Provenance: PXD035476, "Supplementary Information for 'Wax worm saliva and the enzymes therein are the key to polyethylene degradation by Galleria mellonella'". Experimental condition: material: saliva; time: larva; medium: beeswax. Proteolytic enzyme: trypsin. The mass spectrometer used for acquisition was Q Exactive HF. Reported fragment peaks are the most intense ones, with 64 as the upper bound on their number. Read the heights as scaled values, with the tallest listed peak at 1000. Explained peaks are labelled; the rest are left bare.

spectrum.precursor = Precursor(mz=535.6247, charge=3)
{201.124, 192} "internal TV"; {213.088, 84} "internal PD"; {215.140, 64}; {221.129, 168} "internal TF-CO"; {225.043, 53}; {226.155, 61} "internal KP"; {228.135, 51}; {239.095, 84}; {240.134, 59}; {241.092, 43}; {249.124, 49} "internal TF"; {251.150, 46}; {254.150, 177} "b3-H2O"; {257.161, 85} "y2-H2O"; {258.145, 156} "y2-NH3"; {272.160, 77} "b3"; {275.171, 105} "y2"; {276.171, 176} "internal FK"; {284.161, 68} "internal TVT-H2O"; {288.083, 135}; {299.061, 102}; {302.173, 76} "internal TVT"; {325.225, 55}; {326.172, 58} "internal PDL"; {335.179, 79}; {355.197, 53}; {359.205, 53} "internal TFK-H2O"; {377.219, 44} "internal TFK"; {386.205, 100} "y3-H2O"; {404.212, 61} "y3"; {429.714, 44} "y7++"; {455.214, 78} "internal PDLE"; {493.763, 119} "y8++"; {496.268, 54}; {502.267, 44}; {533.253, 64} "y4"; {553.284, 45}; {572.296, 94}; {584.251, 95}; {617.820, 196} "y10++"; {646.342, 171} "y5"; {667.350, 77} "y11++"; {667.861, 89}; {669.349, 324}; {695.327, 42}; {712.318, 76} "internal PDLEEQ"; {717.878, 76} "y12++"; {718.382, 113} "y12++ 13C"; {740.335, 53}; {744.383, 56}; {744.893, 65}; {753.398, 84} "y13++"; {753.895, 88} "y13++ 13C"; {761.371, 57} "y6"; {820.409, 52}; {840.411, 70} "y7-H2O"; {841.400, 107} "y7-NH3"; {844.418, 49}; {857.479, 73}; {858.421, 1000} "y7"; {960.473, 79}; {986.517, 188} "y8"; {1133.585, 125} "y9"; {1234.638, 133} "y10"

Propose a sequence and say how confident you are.
VATVTFKPDLEEQK - firm

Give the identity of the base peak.
The peak at m/z 858.421 is the ion y7, which here means the last 7 residues (PDLEEQK), charge 1+.